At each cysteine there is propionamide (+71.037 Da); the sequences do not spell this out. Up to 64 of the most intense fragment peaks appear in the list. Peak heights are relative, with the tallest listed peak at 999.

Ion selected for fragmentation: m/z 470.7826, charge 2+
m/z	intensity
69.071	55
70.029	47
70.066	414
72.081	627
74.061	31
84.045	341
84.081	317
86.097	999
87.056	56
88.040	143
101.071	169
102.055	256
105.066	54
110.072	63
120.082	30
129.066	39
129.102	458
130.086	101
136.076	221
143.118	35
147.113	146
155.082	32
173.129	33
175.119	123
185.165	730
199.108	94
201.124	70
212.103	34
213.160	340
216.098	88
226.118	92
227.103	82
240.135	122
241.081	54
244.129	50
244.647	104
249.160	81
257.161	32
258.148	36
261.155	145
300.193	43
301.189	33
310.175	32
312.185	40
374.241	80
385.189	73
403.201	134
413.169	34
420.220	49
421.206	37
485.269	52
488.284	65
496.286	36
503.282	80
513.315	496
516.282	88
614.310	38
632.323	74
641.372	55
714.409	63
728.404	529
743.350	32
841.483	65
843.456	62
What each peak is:
m/z 175.119: y1
m/z 513.315: y4
m/z 257.161: y4 2+
m/z 641.372: y5
m/z 728.404: y6
m/z 841.483: y7
m/z 213.160: b2
m/z 300.193: b3
m/z 496.286: y4-NH3
m/z 185.165: a2
m/z 173.129: int(LS-CO)
m/z 201.124: int(LS)
m/z 216.098: int(SQ)
m/z 226.118: int(QP)
m/z 70.066: immonium P
m/z 72.081: immonium V
m/z 84.045: immonium Q-NH3
m/z 86.097: immonium L/I
m/z 101.071: immonium Q
Matches:
1. VLSQPQLR	probable, 95%
Modified residues: none
Share of listed intensity explained: 57%
Cleavages seen: 5 of 7
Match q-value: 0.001
Another precursor seems to contribute: EKYIDQEELNK, charge 3, m/z 470.24; its peaks: y1 147.113, y2 261.155, y3 374.241, b3 421.206, y4 503.282, y5 632.323

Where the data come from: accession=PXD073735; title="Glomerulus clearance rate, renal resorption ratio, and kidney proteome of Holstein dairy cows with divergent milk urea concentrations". The material is from Bos taurus. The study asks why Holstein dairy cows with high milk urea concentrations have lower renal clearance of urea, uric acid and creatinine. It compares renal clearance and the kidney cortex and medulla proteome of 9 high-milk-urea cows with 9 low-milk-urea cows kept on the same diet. Recorded for this sample: strain: German Holstein; material: kidney cortex and medulla; medium: total mixed ration, 15% crude protein. The peptides result from digestion with trypsin. The spectra were recorded on Q Exactive HF.